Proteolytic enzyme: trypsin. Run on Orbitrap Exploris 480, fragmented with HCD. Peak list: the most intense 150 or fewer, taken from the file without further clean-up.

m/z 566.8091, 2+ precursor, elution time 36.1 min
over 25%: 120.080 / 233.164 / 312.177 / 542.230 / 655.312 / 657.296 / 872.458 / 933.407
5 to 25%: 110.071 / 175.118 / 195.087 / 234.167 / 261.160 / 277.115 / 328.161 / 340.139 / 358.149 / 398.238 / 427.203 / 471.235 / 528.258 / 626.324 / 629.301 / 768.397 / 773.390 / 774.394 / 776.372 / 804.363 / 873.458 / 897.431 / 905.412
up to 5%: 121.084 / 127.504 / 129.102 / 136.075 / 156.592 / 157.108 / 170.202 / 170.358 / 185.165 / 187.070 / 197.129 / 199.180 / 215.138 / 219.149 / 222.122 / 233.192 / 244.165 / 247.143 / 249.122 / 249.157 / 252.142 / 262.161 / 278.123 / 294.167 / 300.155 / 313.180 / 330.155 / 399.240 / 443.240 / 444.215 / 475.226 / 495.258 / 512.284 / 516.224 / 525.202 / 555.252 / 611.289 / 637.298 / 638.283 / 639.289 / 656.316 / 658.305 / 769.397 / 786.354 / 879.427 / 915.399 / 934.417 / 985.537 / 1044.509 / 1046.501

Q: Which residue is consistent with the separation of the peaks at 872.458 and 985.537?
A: For a gap of 113.079, the match is leucine or isoleucine (L/I), with residue mass 113.084.

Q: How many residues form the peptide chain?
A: Length: 10 residues.

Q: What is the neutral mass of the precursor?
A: 1131.604 Da, where the mass equals 2 times (m/z − 1.00728).

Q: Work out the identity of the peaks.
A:
- 244.165: y2 +PK
- 398.238: y4 +PG
- 512.284: y5 +N
- 626.324: y6 +N
- 773.390: y7 +F
- 872.458: y8 +V
- 985.537: y9 +I
- 261.160: b2 +FI
- 129.102: y1-H2O
- 495.258: y5-NH3
- 233.164: a2
- 475.226: int VFNN
- 120.080: immonium F
- 121.084: immonium F isotope
- 234.167: a2 isotope
- 262.161: b2 isotope
- 399.240: y4 isotope
- 774.394: y7 isotope
- 873.458: y8 isotope

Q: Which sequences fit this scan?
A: FIVFNNPGPK (prob. 99%)

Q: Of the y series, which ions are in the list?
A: y2, y4, y5, y6, y7, y8 and y9.

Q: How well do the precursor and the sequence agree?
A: Computed m/z 566.8111, giving -3.6 ppm error.

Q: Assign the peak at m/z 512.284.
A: What appears at m/z 512.284 is y5, namely the last 5 residues (NPGPK), charge 1+.

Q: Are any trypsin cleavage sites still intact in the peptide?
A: None were missed.